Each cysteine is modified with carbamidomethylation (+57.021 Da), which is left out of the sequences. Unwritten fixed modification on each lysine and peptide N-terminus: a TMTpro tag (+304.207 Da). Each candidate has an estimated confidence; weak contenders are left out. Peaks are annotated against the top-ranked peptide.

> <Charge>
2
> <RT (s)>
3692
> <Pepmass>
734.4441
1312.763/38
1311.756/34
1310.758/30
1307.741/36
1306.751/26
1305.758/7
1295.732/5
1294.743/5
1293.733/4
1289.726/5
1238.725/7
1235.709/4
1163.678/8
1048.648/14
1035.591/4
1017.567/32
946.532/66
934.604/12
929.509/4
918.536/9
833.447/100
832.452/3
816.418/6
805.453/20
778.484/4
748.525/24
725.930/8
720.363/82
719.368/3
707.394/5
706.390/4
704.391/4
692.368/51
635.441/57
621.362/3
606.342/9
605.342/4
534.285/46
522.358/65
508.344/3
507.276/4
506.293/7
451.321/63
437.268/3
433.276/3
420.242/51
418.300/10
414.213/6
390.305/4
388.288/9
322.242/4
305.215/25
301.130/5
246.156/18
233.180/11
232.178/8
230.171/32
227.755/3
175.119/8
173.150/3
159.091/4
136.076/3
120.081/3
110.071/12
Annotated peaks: 833.447 b4, 720.363 b3, 946.532 b5, 522.358 y2, 451.321 y1, 635.441 y3, 420.242 b1, 692.368 a3, 534.285 b2, 1017.567 b6, 305.215 whole tag, 748.525 y4, 805.453 a4, 1048.648 y6, 934.604 y5, 918.536 a5, 725.930 precursor-NH3^2, 506.293 a2, 816.418 b4-NH3, 414.213 internal NWL, 301.130 internal NW, 929.509 b5-NH3, 159.091 imm. W
Likeliest peptide: DNWLLAK
Conf.: high
Next best: none in contention
Mods: only the fixed ones
Chemical formula: C56[13C]14H112N12[15N]4O17
Bond coverage: 6 of 6
Observed mass: 1466.874 Da
Order taken from the database: none

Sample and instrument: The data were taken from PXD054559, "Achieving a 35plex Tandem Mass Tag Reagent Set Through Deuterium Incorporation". The analysed material came from Homo sapiens. The sample: material: cells. Cleaved with trypsin. The peptide ions were fragmented by HCD.